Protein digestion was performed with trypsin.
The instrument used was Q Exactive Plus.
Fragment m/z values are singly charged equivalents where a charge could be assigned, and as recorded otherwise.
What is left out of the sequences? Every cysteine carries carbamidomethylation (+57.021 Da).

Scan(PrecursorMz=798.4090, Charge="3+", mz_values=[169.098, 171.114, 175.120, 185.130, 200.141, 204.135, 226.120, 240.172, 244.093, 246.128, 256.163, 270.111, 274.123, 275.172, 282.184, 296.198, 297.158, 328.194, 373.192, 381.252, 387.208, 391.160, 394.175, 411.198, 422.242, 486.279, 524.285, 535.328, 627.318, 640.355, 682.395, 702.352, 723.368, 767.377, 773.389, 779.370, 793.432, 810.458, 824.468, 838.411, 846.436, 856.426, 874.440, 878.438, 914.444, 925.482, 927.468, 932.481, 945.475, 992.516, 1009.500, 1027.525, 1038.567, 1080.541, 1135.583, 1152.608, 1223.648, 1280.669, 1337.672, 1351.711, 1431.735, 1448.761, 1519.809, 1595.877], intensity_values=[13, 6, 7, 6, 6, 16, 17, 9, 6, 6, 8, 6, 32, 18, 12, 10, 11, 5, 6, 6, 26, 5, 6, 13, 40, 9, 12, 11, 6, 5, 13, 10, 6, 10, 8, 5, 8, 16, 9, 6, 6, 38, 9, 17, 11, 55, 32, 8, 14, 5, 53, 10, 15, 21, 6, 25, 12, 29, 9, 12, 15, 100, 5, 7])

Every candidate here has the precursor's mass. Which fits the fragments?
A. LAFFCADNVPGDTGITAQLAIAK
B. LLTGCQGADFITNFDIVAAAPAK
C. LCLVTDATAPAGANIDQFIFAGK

C, i.e. LCLVTDATAPAGANIDQFIFAGK. Count the b and y ions that match: 1 for A, 0 for B and 21 for C.

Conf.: 99%
Fragment assignments: 169.098 (int. AP), 204.135 (y2), 226.120 (int. PAG), 244.093 (int. DQ), 246.128 (a2), 274.123 (b2), 275.172 (y3), 297.158 (int. APAG), 373.192 (int. CLV), 387.208 (b3), 391.160 (int. DQF), 411.198 (int. PAGAN), 422.242 (y4), 486.279 (b4), 524.285 (int. PAGANI), 535.328 (y5), 682.395 (y6), 702.352 (b6), 773.389 (b7), 793.432 (y7-17), 810.458 (y7), 856.426 (b8-18), 874.440 (b8), 925.482 (y8), 927.468 (b9-18), 945.475 (b9), 1038.567 (y9), 1135.583 (y10-17), 1152.608 (y10), 1223.648 (y11), 1280.669 (y12), 1351.711 (y13), 1431.735 (y14-17), 1448.761 (y14), 1519.809 (y15)